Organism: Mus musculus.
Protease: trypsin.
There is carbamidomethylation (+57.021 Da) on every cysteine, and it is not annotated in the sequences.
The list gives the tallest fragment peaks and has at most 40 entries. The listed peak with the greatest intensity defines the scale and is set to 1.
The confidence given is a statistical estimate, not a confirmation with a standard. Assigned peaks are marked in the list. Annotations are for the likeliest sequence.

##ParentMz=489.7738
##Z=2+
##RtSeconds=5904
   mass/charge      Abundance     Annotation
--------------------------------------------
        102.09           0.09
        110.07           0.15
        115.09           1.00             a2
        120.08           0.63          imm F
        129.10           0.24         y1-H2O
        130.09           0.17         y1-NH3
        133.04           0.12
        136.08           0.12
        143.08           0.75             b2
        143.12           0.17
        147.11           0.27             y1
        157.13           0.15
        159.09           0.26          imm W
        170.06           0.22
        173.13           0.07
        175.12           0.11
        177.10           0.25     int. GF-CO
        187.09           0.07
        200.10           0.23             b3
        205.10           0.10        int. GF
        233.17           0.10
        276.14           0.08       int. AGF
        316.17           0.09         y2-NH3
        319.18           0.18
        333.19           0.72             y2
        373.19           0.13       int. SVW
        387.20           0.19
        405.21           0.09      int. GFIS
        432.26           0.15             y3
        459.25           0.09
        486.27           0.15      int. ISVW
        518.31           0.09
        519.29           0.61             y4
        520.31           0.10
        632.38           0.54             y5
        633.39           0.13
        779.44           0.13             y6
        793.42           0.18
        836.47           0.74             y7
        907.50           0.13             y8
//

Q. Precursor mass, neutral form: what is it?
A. 977.533 Da, where the mass equals 2 times (m/z − 1.00728).

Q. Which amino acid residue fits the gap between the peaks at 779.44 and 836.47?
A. The spacing of 57.03 matches glycine (G), whose residue mass is 57.02.

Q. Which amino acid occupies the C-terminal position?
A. Lysine, written K.

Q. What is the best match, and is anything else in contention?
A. AAGFISVWK
Match probability: 0.99
Also possible: none found

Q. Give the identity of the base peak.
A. m/z 115.09 is identified as a2, representing the first 2 residues (AA), charge 1+, minus CO.